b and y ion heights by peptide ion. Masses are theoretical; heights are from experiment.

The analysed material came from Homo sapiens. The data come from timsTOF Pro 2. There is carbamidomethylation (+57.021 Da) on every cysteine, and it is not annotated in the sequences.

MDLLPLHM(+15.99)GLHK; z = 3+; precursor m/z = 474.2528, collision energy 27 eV
247.075; 100 = b2+
284.172; 90 = y2+
360.159; 39 = b3+
369.689; 81 = y6++
426.231; 96 = y7++
454.277; 42 = y4+
474.758; 87 = y8++
531.300; 45 = y9++
601.313; 30 = y5+
645.355; 43 = y11++
948.508; 38 = y8+

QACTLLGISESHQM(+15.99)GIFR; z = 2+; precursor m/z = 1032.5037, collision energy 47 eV
322.187; 100 = y2+
574.265; 62 = b5+
687.349; 18 = b6+
744.371; 62 = b7+
857.455; 14 = b8+
904.446; 14 = y7+
991.478; 74 = y8+
1120.520; 85 = y9+
1207.552; 66 = y10+
1320.636; 32 = y11+
1377.658; 30 = y12+
1490.742; 36 = y13+
1603.826; 14 = y14+

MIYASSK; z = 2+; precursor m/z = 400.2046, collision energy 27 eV
234.145; 27 = y2+
245.132; 7 = b2+
321.177; 75 = y3+
392.214; 50 = y4+
408.195; 2 = b3+
555.277; 100 = y5+
566.264; 4 = b5+
668.361; 21 = y6+